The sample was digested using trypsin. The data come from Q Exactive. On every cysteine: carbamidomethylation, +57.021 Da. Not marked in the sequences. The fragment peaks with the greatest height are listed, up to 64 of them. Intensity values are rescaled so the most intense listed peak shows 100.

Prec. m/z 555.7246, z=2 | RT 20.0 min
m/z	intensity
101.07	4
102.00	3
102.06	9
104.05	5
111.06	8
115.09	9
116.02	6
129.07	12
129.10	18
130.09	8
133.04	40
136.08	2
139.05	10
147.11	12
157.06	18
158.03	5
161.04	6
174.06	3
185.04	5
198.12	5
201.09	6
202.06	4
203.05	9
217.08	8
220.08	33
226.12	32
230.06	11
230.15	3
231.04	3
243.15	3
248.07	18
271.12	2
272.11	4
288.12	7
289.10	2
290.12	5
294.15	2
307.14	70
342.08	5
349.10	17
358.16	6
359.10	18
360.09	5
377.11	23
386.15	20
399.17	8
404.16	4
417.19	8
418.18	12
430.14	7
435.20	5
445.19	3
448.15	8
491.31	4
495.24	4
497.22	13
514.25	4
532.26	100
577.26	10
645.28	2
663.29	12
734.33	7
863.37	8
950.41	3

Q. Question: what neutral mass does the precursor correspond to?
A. In daltons, 1109.435, from (m/z − 1.00728) × 2.

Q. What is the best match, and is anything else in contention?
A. CSEAMPQCK (confidence 99%)

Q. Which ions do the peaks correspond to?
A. 101.07 = imm Q | 102.06 = imm E | 104.05 = imm M | 129.10 = y1-H2O | 130.09 = y1-NH3 | 133.04 = a1 | 147.11 = y1 | 198.12 = internal PQ-CO | 201.09 = internal EA | 217.08 = internal SE | 220.08 = a2 | 226.12 = internal PQ | 230.06 = b2-H2O | 248.07 = b2 | 288.12 = internal SEA | 289.10 = internal QC | 290.12 = y2-NH3 | 307.14 = y2 | 359.10 = b3-H2O | 377.11 = b3 | 386.15 = internal PQC | 417.19 = y3-H2O | 418.18 = y3-NH3 | 430.14 = b4-H2O | 435.20 = y3 | 448.15 = b4 | 514.25 = y4-H2O | 532.26 = y4 | 663.29 = y5 | 734.33 = y6 | 863.37 = y7 | 950.41 = y8